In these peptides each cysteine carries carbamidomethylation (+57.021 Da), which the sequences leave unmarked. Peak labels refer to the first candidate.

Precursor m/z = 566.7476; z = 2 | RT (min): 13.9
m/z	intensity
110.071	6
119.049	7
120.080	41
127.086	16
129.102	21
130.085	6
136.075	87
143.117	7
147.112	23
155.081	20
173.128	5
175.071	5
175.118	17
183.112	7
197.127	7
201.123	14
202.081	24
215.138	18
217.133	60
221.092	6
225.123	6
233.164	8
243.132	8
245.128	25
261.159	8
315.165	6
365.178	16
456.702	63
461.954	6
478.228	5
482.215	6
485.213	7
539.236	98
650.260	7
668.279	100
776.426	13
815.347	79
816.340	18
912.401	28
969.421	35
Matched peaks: 175.118 is y1, 482.215 is y3, 539.236 is y4, 668.279 is y5, 815.347 is y6, 912.401 is y7, 456.702 is y7++, 969.421 is y8, 485.213 is y8++, 221.092 is b2, 127.086 is GP-CO internal, 155.081 is GP internal, 217.133 is PF-CO internal, 245.128 is PF internal, 120.080 is imm F, 136.075 is imm Y
Matches:
1. YGPFEGFCR - 99%
Modifications: only the fixed ones
Molecular formula: C52H69N13O14S
Bond coverage: 7 of 8
Organism: Dictyostelium discoideum

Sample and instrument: The study covers Dictyostelium discoideum and Salmonella enterica subsp. enterica serovar Typhimurium str. 14028S. Sample conditions: fraction: gel slice 4. The peptides result from digestion with trypsin. Instrument = Q Exactive; fragmentation = HCD.